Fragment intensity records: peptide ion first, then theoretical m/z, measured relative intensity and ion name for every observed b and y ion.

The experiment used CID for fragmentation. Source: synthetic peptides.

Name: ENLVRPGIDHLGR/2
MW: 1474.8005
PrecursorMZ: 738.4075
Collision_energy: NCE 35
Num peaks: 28
232.140 1 y2
244.093 6 b2
355.203 2 b6 2+
357.177 24 b3
384.212 9 y7 2+
432.738 5 y8 2+
440.256 6 b8 2+
456.245 22 b4
482.283 19 y4
497.769 1 b9 2+
510.789 57 y9 2+
560.323 17 y10 2+
566.299 2 b10 2+
597.310 1 y5
612.346 5 b5
616.865 28 y11 2+
622.841 5 b11 2+
651.352 3 b12 2+
673.886 100 y12 2+
709.399 7 b6
710.394 58 y6
864.469 5 y8
879.505 2 b8
1020.570 30 y9
1119.638 8 y10
1232.722 3 y11
1244.675 3 b11
1301.696 23 b12

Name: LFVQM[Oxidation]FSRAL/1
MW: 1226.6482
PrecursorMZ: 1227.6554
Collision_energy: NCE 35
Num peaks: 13
359.240 4 y3
360.228 2 b3
446.272 9 y4
593.341 16 y5
635.322 6 b5
740.376 12 y6
782.391 7 b6
868.435 2 y7
869.423 8 b7
967.503 9 y8
1025.524 100 b8
1096.561 82 b9
1114.571 98 y9

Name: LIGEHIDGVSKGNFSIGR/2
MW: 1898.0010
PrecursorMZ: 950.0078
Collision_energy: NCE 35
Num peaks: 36
345.224 1 y3
432.257 4 y4
532.796 2 y10 2+
550.298 18 b5
561.307 4 y11 2+
579.325 5 y5
618.820 3 y12 2+
663.382 18 b6
675.362 3 y13 2+
693.368 4 y6
743.892 25 y14 2+
750.389 33 y7
777.899 2 b15 2+
778.409 66 b7
808.413 5 y15 2+
835.431 7 b8
836.924 49 y16 2+
862.952 1 b17 2+
878.484 15 y8
893.466 8 y17 2+
934.499 27 b9
965.516 43 y9
1021.531 6 b10
1064.585 6 y10
1121.606 100 y11
1149.626 13 b11
1206.648 2 b12
1236.633 50 y12
1320.691 3 b13
1349.717 19 y13
1467.759 4 b14
1486.776 4 y14
1554.791 2 b15
1667.875 3 b16
1672.840 1 y16
1724.897 2 b17

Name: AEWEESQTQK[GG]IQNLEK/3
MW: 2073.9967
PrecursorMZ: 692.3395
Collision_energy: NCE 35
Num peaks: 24
201.087 1 b2
316.174 2 y5 2+
387.166 2 b3
493.785 5 y7 2+
503.282 2 y4
516.209 3 b4
557.814 3 y8 2+
608.338 7 y9 2+
631.341 5 y5
645.251 3 b5
666.297 4 b10 2+
672.367 3 y10 2+
715.884 15 y11 2+
744.425 4 y6
780.405 21 y12 2+
786.868 1 b12 2+
844.926 16 y13 2+
860.342 2 b7
900.432 2 b14 2+
937.966 100 y14 2+
961.390 1 b8
964.953 1 b15 2+
986.563 1 y7
1089.448 2 b9

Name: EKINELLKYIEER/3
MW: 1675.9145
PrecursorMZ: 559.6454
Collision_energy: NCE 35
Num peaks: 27
175.119 4 y1
243.140 13 b4 2+
258.145 1 b2
273.648 3 y4 2+
304.162 20 y2
355.179 10 y5 2+
371.229 4 b3
419.227 7 y6 2+
433.204 57 y3
475.769 13 y7 2+
485.272 14 b4
532.311 18 y8 2+
546.288 55 y4
596.832 5 y9 2+
614.314 9 b5
622.866 11 b10 2+
653.854 10 y10 2+
687.387 7 b11 2+
709.352 100 y5
710.396 54 y11 2+
727.398 7 b6
751.909 2 b12 2+
774.443 3 y12 2+
837.446 9 y6
840.483 1 b7
950.531 4 y7
968.578 1 b8

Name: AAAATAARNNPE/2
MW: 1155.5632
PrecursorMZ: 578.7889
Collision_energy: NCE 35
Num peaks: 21
214.119 3 b3
245.113 66 y2
285.156 4 b4
359.156 4 y3
386.203 6 b5
456.736 11 b10 2+
457.241 18 b6
472.233 5 y9 2+
473.199 6 y4
505.262 16 b11 2+
507.752 11 y10 2+
528.278 8 b7
543.270 3 y11 2+
629.300 16 y5
684.379 12 b8
700.337 30 y6
771.374 18 y7
798.422 9 b9
872.422 17 y8
912.465 100 b10
943.459 3 y9

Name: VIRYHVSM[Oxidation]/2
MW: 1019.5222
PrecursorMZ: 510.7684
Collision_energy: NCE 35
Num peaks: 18
166.053 11 y1
213.160 2 b2
253.085 46 y2
335.195 10 b5 2+
352.154 12 y3
369.261 12 b3
384.729 25 b6 2+
404.692 5 y6 2+
428.245 59 b7 2+
461.234 6 y7 2+
489.213 6 y4
532.324 5 b4
652.276 9 y5
669.383 55 b5
768.452 100 b6
808.377 14 y6
855.484 16 b7
921.461 1 y7

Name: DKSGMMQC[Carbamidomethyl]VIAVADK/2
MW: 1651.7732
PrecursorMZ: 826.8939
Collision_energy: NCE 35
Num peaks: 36
244.129 2 b2
262.140 4 y2
331.161 2 b3
333.177 11 y3
358.221 11 y7 2+
389.665 9 b7 2+
432.245 9 y4
438.236 2 y8 2+
469.680 4 b8 2+
503.282 13 y5
519.223 4 b5
567.786 5 y10 2+
575.756 4 b10 2+
611.275 4 b11 2+
616.366 16 y6
633.306 4 y11 2+
650.264 11 b6
660.809 7 b12 2+
696.328 36 b13 2+
705.333 11 y13 2+
715.435 9 y7
769.380 42 y14 2+
778.322 13 b7
875.466 11 y8
938.353 4 b8
1003.524 22 y9
1037.421 100 b9
1134.565 18 y10
1150.505 15 b10
1221.542 9 b11
1265.605 4 y11
1320.611 20 b12
1322.627 15 y12
1391.648 16 b13
1409.659 25 y13
1506.675 22 b14